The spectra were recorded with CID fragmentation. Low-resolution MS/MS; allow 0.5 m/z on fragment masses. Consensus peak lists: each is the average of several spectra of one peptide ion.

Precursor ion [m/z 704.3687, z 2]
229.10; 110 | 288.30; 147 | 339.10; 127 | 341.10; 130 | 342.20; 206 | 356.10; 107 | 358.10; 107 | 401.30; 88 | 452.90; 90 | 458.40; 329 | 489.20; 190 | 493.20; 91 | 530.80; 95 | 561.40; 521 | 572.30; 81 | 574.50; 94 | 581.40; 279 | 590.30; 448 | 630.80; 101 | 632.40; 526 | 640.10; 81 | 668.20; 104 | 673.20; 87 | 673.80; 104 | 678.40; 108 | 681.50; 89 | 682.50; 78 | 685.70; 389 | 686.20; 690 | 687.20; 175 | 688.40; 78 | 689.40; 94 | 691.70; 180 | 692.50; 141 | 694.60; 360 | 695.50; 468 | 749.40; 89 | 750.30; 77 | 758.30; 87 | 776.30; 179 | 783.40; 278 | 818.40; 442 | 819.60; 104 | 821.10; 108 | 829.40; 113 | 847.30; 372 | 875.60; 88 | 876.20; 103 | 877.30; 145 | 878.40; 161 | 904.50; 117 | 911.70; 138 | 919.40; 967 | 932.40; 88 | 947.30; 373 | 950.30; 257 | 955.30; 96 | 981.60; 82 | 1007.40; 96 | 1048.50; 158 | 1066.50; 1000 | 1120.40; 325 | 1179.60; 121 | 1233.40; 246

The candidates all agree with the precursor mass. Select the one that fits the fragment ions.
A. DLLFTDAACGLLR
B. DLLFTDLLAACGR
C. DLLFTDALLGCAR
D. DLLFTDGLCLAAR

Option A: DLLFTDAACGLLR. Count of matched b and y ions: 19 for A, 9 for B, 11 for C and 10 for D.

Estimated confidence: 0.99
Peaks accounted for:
229.10	b2+
288.30	y2+
342.20	b3+
401.30	y3+
458.40	y4+
489.20	b4+
561.40	y5+
572.30	b5-H2O+
590.30	b5+
632.40	y6+
695.50	p-H2O++
758.30	b7-H2O+
776.30	b7+
818.40	y8+
819.60	y8+ isotope
829.40	b8-H2O+
847.30	b8+
919.40	y9+
932.40	b9-H2O+
950.30	b9+
1007.40	b10+
1048.50	y10-H2O+
1066.50	y10+
1120.40	b11+
1179.60	y11+
1233.40	b12+